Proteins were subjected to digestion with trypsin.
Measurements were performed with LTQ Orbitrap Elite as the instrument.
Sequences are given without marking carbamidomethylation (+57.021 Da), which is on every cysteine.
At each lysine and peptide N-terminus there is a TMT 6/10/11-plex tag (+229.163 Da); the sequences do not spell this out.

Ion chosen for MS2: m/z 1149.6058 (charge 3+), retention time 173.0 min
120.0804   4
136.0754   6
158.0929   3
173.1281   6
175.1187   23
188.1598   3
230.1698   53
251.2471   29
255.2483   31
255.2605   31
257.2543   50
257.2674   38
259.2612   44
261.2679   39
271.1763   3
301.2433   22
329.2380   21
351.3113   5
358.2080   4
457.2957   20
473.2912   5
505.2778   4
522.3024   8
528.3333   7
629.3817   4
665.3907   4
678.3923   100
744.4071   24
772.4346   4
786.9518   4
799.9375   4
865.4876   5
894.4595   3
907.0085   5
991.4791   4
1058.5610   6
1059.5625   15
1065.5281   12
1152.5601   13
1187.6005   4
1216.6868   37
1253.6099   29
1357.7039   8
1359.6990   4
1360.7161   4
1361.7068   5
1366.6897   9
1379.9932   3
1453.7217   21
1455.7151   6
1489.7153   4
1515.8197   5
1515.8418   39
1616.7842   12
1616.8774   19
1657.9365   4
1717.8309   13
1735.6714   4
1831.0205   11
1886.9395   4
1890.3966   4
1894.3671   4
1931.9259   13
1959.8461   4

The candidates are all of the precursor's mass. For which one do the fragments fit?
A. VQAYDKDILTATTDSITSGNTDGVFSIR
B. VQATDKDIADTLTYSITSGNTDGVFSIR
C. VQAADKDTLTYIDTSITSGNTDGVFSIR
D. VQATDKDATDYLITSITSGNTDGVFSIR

The answer is B.

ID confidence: confident, 99%
Assignments:
120.0804: Imm-F
136.0754: Imm-Y
158.0929: y1-NH3
175.1187: y1
230.1698: cleaved tag
271.1763: y2-NH3
301.2433: a1
329.2380: b1
358.2080: y3-NH3
457.2957: b2
473.2912: int DK
505.2778: y4-NH3
522.3024: y4
528.3333: b3
629.3817: b4
665.3907: b8++
678.3923: y6
744.4071: b5
799.9375: b11-H2O++
865.4876: b12++
894.4595: y8
907.0085: b13-H2O++
991.4791: y9-NH3
1065.5281: y10
1152.5601: y11
1216.6868: b7
1253.6099: y12
1366.6897: y13
1453.7217: y14
1515.8418: b10
1616.7842: y15
1616.8774: b11
1717.8309: y16
1831.0205: b13